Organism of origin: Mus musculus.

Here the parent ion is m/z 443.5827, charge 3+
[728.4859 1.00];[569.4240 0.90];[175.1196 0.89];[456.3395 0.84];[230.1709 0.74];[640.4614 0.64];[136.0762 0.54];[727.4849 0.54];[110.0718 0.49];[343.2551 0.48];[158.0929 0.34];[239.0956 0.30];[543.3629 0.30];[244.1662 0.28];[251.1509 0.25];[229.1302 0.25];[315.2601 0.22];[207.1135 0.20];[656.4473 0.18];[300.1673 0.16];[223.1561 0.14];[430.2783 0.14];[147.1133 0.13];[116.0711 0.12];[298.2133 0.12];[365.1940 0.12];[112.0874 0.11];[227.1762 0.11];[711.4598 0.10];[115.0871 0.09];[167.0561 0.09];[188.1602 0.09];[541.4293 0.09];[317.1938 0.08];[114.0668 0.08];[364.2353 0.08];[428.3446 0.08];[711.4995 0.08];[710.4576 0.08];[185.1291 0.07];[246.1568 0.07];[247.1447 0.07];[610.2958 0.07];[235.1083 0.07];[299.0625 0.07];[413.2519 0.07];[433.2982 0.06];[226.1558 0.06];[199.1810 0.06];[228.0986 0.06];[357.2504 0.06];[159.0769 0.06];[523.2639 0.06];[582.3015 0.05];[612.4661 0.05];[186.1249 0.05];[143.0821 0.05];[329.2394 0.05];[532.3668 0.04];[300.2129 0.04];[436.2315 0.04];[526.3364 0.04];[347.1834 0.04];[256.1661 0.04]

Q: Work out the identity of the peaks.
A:
b1 +[TMT6plex]-L	343.2551
b2 +I	456.3395
b3 +L	569.4240
y2-H3PO4 2+	223.1561
y3-H2O	582.3015
b4-H2O	711.4598
a1	315.2601
a2	428.3446
a3	541.4293
tag ion	230.1709

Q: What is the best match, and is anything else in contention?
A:
1) [TMT6plex]-LILC[Carbamidomethyl]GS[Phospho]K[TMT6plex] - 90%

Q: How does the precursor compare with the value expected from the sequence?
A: Against the calculated m/z of 443.5853, the error is -5.9 ppm.

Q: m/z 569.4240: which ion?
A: Peak m/z 569.4240 -> b3: the first 3 residues (LIL), charge 1+.

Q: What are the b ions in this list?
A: b1, b2 and b3.